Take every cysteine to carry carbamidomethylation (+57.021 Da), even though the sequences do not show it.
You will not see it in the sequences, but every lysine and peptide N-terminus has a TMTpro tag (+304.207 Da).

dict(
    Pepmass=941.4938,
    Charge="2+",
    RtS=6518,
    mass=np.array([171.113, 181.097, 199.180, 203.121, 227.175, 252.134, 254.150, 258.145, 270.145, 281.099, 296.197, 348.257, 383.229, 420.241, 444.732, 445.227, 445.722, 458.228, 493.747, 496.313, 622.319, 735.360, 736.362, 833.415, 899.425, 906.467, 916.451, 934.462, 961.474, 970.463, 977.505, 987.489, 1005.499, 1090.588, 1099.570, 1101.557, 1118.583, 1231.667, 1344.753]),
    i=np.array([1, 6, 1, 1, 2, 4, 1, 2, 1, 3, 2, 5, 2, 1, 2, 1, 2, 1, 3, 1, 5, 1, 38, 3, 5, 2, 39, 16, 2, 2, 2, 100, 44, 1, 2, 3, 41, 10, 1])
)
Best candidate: DMANPTALLLSAVMM
Confidence in the match: 0.99
Modifications: only the fixed ones; Formula: C75[13C]7H141N17[15N]2O24S3; Error: -0.2 ppm; Share of listed intensity explained: 90%; Bonds covered: 10 of 14; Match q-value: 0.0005; Protein match: Isocitrate dehydrogenase [NAD] subunit alpha, mitochondrial (Idh3a, Q99NA5); Location: 300-314; Taxon: Rattus norvegicus; Peptide ends: one end was not made by the enzyme; Order taken from the database: M2-A3, S11-V13
Fragment matches:
b7-H2O+: 987.489
b7+: 1005.499
b8+: 1118.583
b6-H2O+: 916.451
b4+: 736.362
b6+: 934.462
b9+: 1231.667
b3+: 622.319
int(PTA-H2O): 252.134
b8-NH3+: 1101.557
y2+: 281.099
b5+: 833.415
a6+: 906.467
int(PTAL): 383.229
int(LL): 227.175
a7+: 977.505
int(SAV): 258.145
int(LL-CO): 199.180
int(PTA): 270.145
b10+: 1344.753
b1+: 420.241
int(AV): 171.113
a8+: 1090.588
int(PTALL): 496.313

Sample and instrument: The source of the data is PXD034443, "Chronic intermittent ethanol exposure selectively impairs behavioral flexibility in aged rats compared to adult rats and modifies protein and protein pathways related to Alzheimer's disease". Organism: Rattus norvegicus. Conditions of this sample: material: hippocampus; time: aged (70 weeks old at start); tmt mix: ethanol gavage and water gavage rats; fraction: 5. The protein sample was treated with trypsin for digestion. Spectrometer: Q Exactive HF.